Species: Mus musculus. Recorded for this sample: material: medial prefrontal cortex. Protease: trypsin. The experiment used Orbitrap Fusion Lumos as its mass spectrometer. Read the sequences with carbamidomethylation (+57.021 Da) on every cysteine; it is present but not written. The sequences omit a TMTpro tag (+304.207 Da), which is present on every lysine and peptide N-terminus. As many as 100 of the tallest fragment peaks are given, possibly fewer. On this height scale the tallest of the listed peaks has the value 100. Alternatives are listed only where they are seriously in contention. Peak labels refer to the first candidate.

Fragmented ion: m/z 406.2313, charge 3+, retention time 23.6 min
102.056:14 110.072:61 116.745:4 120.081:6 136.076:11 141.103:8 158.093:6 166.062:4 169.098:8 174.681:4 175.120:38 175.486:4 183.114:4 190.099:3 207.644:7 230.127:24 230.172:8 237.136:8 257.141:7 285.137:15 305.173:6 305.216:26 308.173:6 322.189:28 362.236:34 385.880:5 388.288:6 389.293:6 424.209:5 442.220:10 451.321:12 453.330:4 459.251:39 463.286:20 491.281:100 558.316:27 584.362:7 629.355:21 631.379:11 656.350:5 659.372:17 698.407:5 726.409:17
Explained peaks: immonium E = 102.06, immonium H = 110.07, immonium F = 120.08, int(PA-CO) = 141.10, y1-NH3 = 158.09, int(PA) = 169.10, y1 = 175.12, y3^2 = 230.13, int(VH) = 237.14, int(HF-CO) = 257.14, int(HF) = 285.14, intact tag = 305.22, int(AVH) = 308.17, y2 = 322.19, b1 = 362.24, y3-NH3 = 442.22, y3 = 459.25, a2 = 463.29, b2 = 491.28, y4 = 558.32, y5 = 629.36, a4 = 631.38, b4 = 659.37, y6 = 726.41
Peptide call: GEPAVHFR
Conf.: 0.99
Mods: only the fixed ones
Formula: C49[13C]7H86N14[15N]2O14
Calculated mass: 1215.6685 Da
Precursor mass error: +2.9 ppm
Share of listed intensity explained: 83%
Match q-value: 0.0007
Measured neutral mass: 1215.672 Da
Order not fixed by the main ion series: none